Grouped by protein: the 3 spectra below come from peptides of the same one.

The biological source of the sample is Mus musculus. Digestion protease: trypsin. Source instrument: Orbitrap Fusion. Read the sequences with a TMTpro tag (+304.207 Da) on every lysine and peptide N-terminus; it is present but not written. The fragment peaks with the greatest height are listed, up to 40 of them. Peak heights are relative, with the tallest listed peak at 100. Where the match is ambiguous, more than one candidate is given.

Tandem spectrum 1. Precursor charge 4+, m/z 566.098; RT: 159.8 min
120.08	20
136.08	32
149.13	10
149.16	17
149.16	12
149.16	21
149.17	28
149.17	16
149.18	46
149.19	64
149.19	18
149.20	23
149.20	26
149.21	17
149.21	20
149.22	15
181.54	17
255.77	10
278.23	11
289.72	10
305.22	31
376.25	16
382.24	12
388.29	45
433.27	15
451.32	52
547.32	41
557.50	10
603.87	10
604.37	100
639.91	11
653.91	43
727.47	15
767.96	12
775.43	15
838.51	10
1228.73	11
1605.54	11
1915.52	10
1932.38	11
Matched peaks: 451.32 = y1 | 727.47 = y3 | 376.25 = b1 | 433.27 = b2 | 547.32 = b3 | 775.43 = b5 | 604.37 = b6++ | 653.91 = b7++ | 767.96 = b9++ | 838.51 = y4-H2O | 136.08 = imm. Y | 305.22 = intact tag
ID: AGNLDKVVEYLK (99%)

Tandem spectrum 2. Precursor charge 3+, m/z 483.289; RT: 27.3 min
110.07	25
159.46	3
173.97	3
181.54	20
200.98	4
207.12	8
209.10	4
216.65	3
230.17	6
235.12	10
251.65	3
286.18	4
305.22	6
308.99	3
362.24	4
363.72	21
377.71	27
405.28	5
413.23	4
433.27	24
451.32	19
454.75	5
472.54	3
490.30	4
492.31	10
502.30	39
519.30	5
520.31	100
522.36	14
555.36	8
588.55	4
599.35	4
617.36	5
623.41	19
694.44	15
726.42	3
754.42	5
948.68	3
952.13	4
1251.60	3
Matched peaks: 451.32 = y1 | 522.36 = y2 | 623.41 = y3 | 694.44 = y4 | 362.24 = b1 | 433.27 = b2 | 520.31 = b3 | 617.36 = b4 | 754.42 = b5 | 377.71 = b5++ | 413.23 = b6++ | 502.30 = b3-H2O | 599.35 = b4-H2O | 454.75 = b7-H2O++ | 405.28 = a2 | 492.31 = a3 | 726.42 = a5 | 207.12 = internal PH-CO | 209.10 = internal HA | 235.12 = internal PH | 110.07 = imm. H | 305.22 = intact tag
ID: GASPHATAK (99%)

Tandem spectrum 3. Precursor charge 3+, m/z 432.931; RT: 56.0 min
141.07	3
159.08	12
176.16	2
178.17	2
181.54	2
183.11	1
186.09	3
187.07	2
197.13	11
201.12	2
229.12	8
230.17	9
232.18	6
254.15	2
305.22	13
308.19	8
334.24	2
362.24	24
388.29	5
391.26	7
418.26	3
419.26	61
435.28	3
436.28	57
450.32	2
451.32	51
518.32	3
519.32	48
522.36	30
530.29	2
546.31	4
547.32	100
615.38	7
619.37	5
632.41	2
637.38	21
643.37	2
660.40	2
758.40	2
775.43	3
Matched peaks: 451.32 = y1 | 522.36 = y2 | 637.38 = y3 | 362.24 = b1 | 419.26 = b2 | 547.32 = b3 | 660.40 = b4 | 775.43 = b5 | 619.37 = y3-H2O | 530.29 = b3-NH3 | 643.37 = b4-NH3 | 758.40 = b5-NH3 | 334.24 = a1 | 391.26 = a2 | 519.32 = a3 | 632.41 = a4 | 159.08 = internal DA-CO | 186.09 = internal GQ | 187.07 = internal DA | 201.12 = internal ID-CO | 229.12 = internal ID | 305.22 = intact tag
ID: GGQIDAK (99%)

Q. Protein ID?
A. Ankyrin-2 (Ank2, Q8C8R3).